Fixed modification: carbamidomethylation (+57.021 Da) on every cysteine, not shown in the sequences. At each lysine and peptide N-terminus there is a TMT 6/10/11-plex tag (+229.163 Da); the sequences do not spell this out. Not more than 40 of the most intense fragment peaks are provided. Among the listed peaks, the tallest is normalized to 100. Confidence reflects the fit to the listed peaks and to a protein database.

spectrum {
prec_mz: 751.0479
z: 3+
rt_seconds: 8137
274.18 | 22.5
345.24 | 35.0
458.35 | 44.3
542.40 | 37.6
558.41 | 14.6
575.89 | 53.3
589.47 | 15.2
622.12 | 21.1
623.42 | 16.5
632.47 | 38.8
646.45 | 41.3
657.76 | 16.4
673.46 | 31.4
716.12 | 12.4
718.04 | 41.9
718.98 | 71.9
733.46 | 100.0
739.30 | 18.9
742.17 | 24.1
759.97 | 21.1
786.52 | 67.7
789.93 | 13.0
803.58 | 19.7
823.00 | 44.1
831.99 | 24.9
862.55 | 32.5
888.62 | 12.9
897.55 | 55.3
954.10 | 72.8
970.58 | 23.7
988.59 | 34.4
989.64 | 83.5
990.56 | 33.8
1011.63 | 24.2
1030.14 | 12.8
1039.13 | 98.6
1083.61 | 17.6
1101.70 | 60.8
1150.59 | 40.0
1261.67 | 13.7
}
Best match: ISGADIN(+0.98)SICQESGMLAVR
Assignment confidence: strong, 95%
Modified residues: deamidation on N7; Calculated mass: 2250.1187 Da; Backbone bonds with an ion: 14 of 18; Observed mass: 2250.122 Da; Order taken from the database: I1-A4, N7-S8
Explained peaks: 733.46 (y7), 1039.13 (b18^2+), 989.64 (b17^2+), 954.10 (b16^2+), 786.52 (b6), 1101.70 (b9), 897.55 (b15^2+), 575.89 (y10^2+), 458.35 (y4), 823.00 (b14-18^2+), 646.45 (y6), 1150.59 (y10), 632.47 (y11^2+), 542.40 (b9-18^2+), 345.24 (y3), 988.59 (b8), 862.55 (y8), 673.46 (b5), 831.99 (b14^2+), 970.58 (b8-18), 274.18 (y2), 759.97 (b12^2+), 803.58 (b13^2+), 1083.61 (b9-18), 623.42 (y11-18^2+), 589.47 (y5), 558.41 (b4), 1261.67 (b10), 789.93 (y14^2+), 888.62 (b15-18^2+), 1030.14 (b18-18^2+)

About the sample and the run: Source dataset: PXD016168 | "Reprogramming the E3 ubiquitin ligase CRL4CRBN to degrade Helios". Biological source: Homo sapiens. Sample details: run type: fraction series; strain: Jurkat; material: cells; health: T-cell acute lymphoblastic leukemia cell line; time: 4 hours; tmt channels: vehicle (DMSO) x3, ALV1 1 µM, ALV2 1 µM; fraction: 24. Cleavage enzyme: trypsin. Recorded with CID fragmentation (instrument: Orbitrap Fusion Lumos). Fragment m/z values are accurate only to about 0.5.